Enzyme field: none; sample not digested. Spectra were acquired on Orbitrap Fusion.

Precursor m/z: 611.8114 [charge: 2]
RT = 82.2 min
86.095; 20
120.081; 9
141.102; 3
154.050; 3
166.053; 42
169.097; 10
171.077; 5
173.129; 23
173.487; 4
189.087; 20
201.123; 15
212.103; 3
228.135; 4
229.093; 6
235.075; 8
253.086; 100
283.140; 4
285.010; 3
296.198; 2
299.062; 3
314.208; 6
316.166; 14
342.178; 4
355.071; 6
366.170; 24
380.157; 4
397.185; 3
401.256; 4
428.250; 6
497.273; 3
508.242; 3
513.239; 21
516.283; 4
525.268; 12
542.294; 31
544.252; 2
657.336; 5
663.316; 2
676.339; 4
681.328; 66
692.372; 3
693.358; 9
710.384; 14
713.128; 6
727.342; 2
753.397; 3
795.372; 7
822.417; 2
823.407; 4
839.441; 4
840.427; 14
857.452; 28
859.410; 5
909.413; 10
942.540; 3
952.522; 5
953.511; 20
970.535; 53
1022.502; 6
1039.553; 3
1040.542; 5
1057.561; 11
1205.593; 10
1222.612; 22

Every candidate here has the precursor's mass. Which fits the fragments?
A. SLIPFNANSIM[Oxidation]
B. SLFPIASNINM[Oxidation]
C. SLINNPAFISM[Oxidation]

SLINNPAFISM[Oxidation], choice C. b and y ions matched in the spectrum: 8 for A, 4 for B and 16 for C.

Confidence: near certain, 99%
Labelled peaks: 86.10 is imm. L/I, 120.08 is imm. F, 141.10 is internal PA-CO, 166.05 is y(1), 169.10 is internal PA, 173.13 is a(2), 189.09 is y(2)-CH4SO, 201.12 is b(2), 212.10 is internal NP, 228.14 is internal IN, 229.09 is internal NN, 235.08 is y(2)-H2O, 253.09 is y(2), 283.14 is internal NPA, 296.20 is b(3)-H2O, 314.21 is b(3), 316.17 is internal PAF, 342.18 is internal INN, 366.17 is y(3), 397.19 is internal NNPA, 428.25 is b(4), 513.24 is y(4), 516.28 is internal PAFIS, 525.27 is b(5)-NH3, 542.29 is b(5), 663.32 is y(6)-H2O, 681.33 is y(6), 692.37 is b(7)-H2O, 693.36 is b(7)-NH3, 710.38 is b(7), 795.37 is y(7), 839.44 is b(8)-H2O, 840.43 is b(8)-NH3, 857.45 is b(8), 909.41 is y(8), 942.54 is a(9), 952.52 is b(9)-H2O, 953.51 is b(9)-NH3, 970.54 is b(9), 1022.50 is y(9), 1039.55 is b(10)-H2O, 1040.54 is b(10)-NH3, 1057.56 is b(10), 1222.61 is precursor